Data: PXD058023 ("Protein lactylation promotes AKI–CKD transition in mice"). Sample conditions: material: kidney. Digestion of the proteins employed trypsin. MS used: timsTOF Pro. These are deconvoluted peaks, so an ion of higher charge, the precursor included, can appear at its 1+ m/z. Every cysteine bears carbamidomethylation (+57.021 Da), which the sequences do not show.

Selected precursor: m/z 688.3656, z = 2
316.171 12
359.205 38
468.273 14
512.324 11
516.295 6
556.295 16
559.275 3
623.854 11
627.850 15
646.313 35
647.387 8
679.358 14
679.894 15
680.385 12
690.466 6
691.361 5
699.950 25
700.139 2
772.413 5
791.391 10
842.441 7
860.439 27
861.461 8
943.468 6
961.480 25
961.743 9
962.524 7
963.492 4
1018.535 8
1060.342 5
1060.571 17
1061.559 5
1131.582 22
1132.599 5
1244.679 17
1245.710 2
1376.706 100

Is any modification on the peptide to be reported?
Yes (hydroxyisobutyrylation on K6).

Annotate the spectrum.
359.21: y3, 559.28: y5, 646.31: y6, 860.44: y7, 961.48: y8, 1060.57: y9, 1131.58: y10, 1244.68: y11, 316.17: b3, 516.30: b5, 842.44: y7-H2O, 943.47: y8-H2O, 679.36: precursor-H2O^2

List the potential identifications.
MIAVTK[hydroxyisobutyryl]SAESPR (0.90)

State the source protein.
Gamma-tubulin complex component 3 (Tubgcp3, P58854), residues 504 to 515; number of other genes with the same peptide: 1.

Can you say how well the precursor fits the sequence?
The error is -0.8 ppm, given a calculated m/z of 688.3661.

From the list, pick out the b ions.
b3 and b5.